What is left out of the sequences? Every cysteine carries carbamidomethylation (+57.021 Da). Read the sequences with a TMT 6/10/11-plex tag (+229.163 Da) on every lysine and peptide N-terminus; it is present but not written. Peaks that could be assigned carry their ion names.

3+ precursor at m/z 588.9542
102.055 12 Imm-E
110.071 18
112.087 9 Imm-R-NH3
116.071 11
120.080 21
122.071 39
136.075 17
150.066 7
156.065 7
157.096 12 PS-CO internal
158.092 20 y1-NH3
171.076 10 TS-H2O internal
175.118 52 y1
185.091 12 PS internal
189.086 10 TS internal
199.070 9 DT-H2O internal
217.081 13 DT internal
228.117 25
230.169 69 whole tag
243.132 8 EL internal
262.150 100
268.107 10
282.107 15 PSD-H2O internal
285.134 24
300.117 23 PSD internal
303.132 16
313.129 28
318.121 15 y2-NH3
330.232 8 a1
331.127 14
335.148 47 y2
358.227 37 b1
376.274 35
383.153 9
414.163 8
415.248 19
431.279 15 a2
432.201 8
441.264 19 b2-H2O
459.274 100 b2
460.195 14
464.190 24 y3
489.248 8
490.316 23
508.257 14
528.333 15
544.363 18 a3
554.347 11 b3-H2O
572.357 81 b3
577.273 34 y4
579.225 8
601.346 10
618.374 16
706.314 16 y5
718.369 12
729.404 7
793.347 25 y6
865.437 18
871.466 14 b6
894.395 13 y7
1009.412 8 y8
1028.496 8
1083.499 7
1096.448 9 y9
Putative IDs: {"QTLPSDTSELECR": 0.99}
Modified residues: only the fixed ones; Monoisotopic mass: 1763.8563 Da; Precursor mass error: -8.8 ppm; Organism: Mus musculus; Residues whose order the peaks leave open: none

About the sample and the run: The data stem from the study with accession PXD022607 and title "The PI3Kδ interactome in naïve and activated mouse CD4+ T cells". The sample comes from Mus musculus. Streptavidin pull-down of p110δ-AviTag or control from lysates; in-gel trypsin digestion; TMT10plex labelling; high-pH reversed-phase fractionation; nLC-MS/MS on Q Exactive Plus with HCD. Sample conditions: material: CD4+ T cell blasts; extract: streptavidin affinity purification; mixed: p110δ-AviTag vs control pull-down, unstimulated vs TCR-stimulated. The protein sample was treated with trypsin for digestion. Mass spectrometer: Q Exactive Plus. Fragmentation method: HCD.